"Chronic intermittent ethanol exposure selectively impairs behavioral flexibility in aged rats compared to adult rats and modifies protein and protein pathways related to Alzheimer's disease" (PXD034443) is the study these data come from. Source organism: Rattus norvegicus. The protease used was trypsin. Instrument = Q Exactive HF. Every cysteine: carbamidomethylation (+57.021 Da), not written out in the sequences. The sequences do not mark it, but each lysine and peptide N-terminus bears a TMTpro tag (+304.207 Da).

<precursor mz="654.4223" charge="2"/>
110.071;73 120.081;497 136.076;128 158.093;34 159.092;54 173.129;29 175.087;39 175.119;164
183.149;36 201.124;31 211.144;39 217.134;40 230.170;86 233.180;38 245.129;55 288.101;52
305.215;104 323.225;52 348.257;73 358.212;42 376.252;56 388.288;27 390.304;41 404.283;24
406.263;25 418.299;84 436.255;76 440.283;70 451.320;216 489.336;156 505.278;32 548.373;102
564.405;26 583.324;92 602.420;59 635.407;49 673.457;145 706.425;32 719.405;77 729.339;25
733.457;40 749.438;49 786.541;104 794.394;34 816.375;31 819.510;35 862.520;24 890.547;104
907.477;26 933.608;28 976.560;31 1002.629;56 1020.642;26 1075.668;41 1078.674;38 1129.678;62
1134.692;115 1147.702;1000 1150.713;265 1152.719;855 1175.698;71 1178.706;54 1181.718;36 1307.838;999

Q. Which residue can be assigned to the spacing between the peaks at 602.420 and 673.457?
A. Taking the difference yields 71.037, in agreement with alanine (A), residue mass 71.037.

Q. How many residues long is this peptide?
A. A total of 9 residues.

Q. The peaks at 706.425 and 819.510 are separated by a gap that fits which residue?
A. The observed gap, 113.085, agrees with the residue mass of leucine or isoleucine (L/I), 113.084.

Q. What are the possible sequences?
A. LALALFSLR, probability 99%

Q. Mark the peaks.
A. {"1307.84": "prec", "120.08": "imm. F", "175.12": "y1", "489.34": "b2", "673.46": "b4", "786.54": "b5", "890.55": "y8", "305.22": "intact tag", "418.30": "b1", "602.42": "b3", "1002.63": "b7-H2O", "358.21": "y3-NH3", "390.30": "a1", "819.51": "y7", "158.09": "y1-NH3", "706.43": "y6", "505.28": "y4-NH3", "933.61": "b6", "1020.64": "b7"}

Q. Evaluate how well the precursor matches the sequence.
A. The error is +0.2 ppm, given a calculated m/z of 654.4222.

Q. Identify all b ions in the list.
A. b1, b2, b3, b4, b5, b6 and b7.

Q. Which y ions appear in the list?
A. y1, y6, y7 and y8.